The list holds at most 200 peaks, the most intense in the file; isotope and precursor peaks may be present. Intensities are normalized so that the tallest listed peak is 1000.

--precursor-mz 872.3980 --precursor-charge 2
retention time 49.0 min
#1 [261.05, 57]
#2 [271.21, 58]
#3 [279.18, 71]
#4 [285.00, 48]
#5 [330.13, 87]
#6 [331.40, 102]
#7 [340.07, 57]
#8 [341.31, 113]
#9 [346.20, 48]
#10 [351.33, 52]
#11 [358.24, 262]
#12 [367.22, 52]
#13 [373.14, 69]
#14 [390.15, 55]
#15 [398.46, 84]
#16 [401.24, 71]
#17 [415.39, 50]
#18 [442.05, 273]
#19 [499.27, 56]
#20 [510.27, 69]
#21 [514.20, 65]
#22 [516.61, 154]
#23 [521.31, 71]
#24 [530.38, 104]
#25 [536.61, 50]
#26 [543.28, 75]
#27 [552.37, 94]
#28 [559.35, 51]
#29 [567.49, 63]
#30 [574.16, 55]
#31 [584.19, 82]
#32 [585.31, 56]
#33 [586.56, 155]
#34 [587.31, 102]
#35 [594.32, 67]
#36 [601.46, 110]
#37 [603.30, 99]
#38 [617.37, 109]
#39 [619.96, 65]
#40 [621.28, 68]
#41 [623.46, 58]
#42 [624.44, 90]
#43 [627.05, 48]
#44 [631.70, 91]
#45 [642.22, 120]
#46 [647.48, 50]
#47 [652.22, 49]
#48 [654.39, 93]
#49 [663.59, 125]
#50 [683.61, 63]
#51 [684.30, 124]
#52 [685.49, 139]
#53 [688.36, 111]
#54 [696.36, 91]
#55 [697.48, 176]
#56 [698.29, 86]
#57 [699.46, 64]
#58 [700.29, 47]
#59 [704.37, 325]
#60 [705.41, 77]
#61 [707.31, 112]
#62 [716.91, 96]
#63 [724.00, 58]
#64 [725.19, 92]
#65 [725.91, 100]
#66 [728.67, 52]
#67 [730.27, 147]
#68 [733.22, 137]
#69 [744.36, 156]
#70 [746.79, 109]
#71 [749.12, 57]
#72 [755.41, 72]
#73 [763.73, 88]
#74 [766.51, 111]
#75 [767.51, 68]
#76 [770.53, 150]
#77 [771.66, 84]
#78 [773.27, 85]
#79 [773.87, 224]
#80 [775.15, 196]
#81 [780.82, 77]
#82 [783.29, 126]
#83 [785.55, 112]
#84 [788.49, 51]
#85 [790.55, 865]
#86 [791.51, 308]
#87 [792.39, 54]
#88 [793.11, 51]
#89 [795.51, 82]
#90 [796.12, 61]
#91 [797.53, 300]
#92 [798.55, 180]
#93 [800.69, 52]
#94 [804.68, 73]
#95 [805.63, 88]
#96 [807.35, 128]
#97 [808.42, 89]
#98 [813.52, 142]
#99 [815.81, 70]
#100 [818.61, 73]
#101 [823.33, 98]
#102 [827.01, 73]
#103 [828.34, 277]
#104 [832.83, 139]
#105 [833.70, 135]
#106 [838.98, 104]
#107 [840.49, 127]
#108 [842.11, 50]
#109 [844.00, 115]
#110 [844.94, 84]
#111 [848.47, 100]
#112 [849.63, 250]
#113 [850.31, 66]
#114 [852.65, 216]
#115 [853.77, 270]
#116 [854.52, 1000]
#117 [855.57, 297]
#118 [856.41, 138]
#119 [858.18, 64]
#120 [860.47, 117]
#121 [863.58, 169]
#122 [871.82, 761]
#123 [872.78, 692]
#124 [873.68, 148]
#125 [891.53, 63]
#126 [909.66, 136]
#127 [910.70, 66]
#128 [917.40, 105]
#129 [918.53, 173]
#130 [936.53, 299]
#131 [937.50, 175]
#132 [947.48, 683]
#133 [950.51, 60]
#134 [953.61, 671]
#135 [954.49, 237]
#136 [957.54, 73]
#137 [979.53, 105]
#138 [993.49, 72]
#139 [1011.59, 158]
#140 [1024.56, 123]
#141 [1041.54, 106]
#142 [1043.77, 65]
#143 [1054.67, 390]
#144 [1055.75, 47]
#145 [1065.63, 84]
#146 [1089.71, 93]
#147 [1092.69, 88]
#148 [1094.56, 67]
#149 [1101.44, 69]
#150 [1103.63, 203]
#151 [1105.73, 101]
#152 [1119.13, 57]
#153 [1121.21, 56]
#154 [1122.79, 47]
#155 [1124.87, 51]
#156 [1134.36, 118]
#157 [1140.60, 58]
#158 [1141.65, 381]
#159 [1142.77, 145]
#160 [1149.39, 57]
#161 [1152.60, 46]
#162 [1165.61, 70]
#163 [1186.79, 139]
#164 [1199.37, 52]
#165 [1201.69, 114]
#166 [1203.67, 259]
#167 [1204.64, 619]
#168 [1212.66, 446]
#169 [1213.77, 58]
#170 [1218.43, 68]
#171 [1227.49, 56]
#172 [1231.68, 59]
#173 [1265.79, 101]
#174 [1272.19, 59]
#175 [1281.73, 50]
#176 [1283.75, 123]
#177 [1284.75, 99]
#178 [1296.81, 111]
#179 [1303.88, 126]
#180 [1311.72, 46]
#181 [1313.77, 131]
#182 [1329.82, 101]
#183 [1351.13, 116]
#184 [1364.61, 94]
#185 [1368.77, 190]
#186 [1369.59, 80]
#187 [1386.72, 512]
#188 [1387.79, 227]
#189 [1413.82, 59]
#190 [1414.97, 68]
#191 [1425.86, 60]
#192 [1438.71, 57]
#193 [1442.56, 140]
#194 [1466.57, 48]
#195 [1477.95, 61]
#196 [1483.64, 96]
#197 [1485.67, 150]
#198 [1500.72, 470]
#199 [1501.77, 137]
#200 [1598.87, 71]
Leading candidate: MAEEAASTYGFEVNPK
Probability: 99%
Calculated mass: 1742.7822 Da | Error: -0.4 ppm | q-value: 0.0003 | Species: Butyrivibrio fibrisolvens
Fragment annotation: 358.24: y3 +NPK; 586.56: y5 +EV; 790.55: y7 +GF; 953.61: y8 +Y; 1054.67: y9 +T; 1141.65: y10 +S; 1212.66: y11 +A; 1283.75: y12 +A; 603.30: b6; 1011.59: b10; 1386.72: b13 +FEV; 1500.72: b14 +N; 341.31: y3-NH3; 993.49: b10-H2O; 1140.60: b11-H2O; 1368.77: b13-H2O; 936.53: b9-H2O or y8-NH3; 863.58: prec-H2O++; 1055.75: y9 isotope; 1142.77: y10 isotope; 1213.77: y11 isotope; 1284.75: y12 isotope; 1369.59: b13-H2O isotope; 1387.79: b13 isotope; 1501.77: b14 isotope

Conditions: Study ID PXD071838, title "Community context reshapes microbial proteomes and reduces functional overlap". Protease for the digest: trypsin. Fragmentation: CID. Expect fragment mass errors of up to 0.5 m/z.